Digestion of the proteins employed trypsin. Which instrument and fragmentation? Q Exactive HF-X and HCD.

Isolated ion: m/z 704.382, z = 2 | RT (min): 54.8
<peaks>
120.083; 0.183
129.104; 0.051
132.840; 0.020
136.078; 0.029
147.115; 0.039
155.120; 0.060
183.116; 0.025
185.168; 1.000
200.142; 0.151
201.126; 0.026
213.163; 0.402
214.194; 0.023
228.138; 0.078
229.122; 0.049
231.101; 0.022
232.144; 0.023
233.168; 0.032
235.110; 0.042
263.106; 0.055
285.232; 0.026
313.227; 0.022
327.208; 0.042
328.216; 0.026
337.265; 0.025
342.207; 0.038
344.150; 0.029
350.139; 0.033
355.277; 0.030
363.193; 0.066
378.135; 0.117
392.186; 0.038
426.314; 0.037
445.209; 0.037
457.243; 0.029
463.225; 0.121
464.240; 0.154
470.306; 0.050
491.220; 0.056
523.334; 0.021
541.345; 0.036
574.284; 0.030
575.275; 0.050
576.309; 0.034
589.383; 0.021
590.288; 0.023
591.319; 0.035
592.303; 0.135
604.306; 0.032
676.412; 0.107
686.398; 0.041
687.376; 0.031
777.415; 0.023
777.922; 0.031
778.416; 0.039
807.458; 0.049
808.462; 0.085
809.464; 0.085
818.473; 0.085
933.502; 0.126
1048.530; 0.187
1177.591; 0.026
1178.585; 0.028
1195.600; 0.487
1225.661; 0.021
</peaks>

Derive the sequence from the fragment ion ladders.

In neutral form, the 2+ precursor at m/z 704.382 has a mass of 1406.749 Da.

y-ion series, C-terminus onward, starting at 19.018 (water plus a proton):
y1 147.115: +128.097 = K
y3 363.193: +216.078 = a gap consistent with D + T, or E + S
y4 464.240: +101.047 = T
y5 592.303: +128.063 = Q
y7 818.473: +226.170 = a mass that would fit L/I + L/I
y8 933.502: +115.029 = D
y9 1048.530: +115.028 = D
y10 1195.600: +147.070 = F
From the final y ion to the whole peptide (MH+): 212.16 = a gap consistent with L/I + V

b-ion ladder, read starting at the N-terminus, from a single proton (1.007):
b2 213.163: +212.156 = a gap consistent with L/I + V
b 590.288: +377.125 = a stretch that the mass alone does not identify

Combined: <gap 212.156>FDD<gap 226.170>QT<gap 216.078>K. These steps give only the mass of each gap.

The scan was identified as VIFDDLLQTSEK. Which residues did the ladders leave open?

Gap 212.156 -> VI (212.152)
Gap 226.170 -> LL (226.168)
Gap 216.078 -> SE (216.075)
The whole peptide comes to 1406.729 Da, against 1406.749 measured.

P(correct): 0.99
Assignments: a2 = 185.168 | y10 = 1195.600 | b2 = 213.163 | y9 = 1048.530 | immonium F = 120.083 | y4 = 464.240 | y5 = 592.303 | y8 = 933.502 | int(FDD) = 378.135 | y7 = 818.473 | y3 = 363.193 | int(IFDD) = 491.220 | int(FD) = 263.106 | y1-H2O = 129.104 | y5-NH3 = 575.275 | int(DL) = 229.122 | int(FD-CO) = 235.110 | y1 = 147.115 | int(DLL) = 342.207 | y6-H2O = 687.376 | int(DDL) = 344.150 | y10-H2O M+1 = 1178.585 | y10-H2O = 1177.591 | int(DL-CO) = 201.126 | b5 = 590.288